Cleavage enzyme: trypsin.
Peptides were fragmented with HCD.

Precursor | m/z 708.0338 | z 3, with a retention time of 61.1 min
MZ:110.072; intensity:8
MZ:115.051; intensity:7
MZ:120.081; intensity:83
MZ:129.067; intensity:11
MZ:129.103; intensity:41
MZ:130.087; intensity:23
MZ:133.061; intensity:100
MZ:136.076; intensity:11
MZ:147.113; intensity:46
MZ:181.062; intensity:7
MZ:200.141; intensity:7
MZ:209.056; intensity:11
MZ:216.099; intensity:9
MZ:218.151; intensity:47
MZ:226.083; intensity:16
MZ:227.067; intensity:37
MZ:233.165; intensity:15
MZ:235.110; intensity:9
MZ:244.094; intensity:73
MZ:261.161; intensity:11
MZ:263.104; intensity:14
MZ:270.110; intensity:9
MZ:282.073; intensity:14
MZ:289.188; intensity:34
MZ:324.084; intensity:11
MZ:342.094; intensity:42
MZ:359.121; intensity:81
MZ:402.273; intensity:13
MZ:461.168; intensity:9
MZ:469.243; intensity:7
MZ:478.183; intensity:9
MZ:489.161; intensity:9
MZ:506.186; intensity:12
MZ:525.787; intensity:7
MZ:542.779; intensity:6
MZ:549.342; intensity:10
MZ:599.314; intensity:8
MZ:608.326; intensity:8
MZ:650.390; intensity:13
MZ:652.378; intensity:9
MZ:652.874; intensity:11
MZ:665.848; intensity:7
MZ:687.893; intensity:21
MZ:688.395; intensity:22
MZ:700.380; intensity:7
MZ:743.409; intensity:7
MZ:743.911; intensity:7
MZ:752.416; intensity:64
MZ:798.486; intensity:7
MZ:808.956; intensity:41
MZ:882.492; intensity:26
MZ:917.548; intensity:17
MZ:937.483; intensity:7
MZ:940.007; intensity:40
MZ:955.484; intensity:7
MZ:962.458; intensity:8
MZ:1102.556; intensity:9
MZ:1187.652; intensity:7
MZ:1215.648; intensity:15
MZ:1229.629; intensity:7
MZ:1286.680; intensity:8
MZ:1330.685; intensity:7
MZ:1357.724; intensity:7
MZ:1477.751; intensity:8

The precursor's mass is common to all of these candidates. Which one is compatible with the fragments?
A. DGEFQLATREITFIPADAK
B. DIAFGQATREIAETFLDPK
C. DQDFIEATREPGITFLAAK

Answer: C

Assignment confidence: near certain
Assignments: 147.113 = y1+ +K | 218.151 = y2+ +A | 289.188 = y3+ +A | 402.273 = y4+ +L | 549.342 = y5+ +F | 650.390 = y6+ +T | 917.548 = y9+ +PGI | 652.378 = y12++ +TRE | 687.893 = y13++ +A | 752.416 = y14++ +E | 808.956 = y15++ +I | 882.492 = y16++ +F | 940.007 = y17++ +D | 244.094 = b2+ +DQ | 359.121 = b3+ +D | 506.186 = b4+ +F | 129.103 = y1-H2O+ | 130.087 = y1-NH3+ | 200.141 = y2-H2O+ | 743.409 = y14-H2O++ | 226.083 = b2-H2O+ | 227.067 = b2-NH3+ | 342.094 = b3-NH3+ | 489.161 = b4-NH3+ | 216.099 = a2+ | 233.165 = int FI-CO | 235.110 = int DF-CO | 261.161 = int FI | 263.104 = int DF | 120.081 = imm. F | 652.874 = y12++ M+1 | 688.395 = y13++ M+1 | 743.911 = y14-H2O++ M+1